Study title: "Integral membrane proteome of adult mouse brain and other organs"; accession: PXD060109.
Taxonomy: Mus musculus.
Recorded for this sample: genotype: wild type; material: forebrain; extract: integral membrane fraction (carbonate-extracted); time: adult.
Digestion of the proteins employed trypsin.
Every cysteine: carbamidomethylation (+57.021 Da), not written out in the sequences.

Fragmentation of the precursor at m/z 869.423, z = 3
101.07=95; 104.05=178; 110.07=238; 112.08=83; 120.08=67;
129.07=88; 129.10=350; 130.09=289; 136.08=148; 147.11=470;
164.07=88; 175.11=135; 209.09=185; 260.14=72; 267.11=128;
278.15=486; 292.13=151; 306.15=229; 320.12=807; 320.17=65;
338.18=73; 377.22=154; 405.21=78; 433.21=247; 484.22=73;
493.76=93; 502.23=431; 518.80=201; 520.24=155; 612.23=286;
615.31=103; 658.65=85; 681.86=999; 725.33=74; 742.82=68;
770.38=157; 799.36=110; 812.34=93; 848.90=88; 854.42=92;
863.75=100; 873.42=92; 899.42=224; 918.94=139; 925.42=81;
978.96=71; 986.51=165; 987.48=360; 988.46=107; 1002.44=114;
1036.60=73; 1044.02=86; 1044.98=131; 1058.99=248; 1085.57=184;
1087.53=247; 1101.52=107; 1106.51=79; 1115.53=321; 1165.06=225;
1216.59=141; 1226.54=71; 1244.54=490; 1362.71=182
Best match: [+27.9949]-YQLSIHETEDPNDNRYLLVMK (prob. 0.80)
Measured neutral mass: 2605.247 Da
Explained peaks: 101.07 is immonium Q, 104.05 is immonium M, 110.07 is immonium H, 129.10 is y1-H2O, 130.09 is y1-NH3, 136.08 is immonium Y, 147.11 is y1, 164.07 is a1, 260.14 is y2-H2O, 267.11 is internal HE, 278.15 is y2, 292.13 is a2, 320.12 is b2, 338.18 is internal SIH, 377.22 is y3, 405.21 is a3, 433.21 is b3, 502.23 is b4-H2O, 518.80 is y8^2, 520.24 is b4, 615.31 is b5-H2O, 681.86 is y11^2, 770.38 is b6, 854.42 is y14^2, 863.75 is precursor-NH3^3, 899.42 is b7, 918.94 is y15^2, 978.96 is y16-NH3^2, 987.48 is y16^2, 1002.44 is b16^2, 1036.60 is y8, 1044.02 is y17^2, 1058.99 is b17^2, 1087.53 is y18^2, 1106.51 is b18-H2O^2, 1115.53 is b18^2, 1165.06 is b19^2, 1226.54 is b10-H2O, 1244.54 is b10, 1362.71 is y11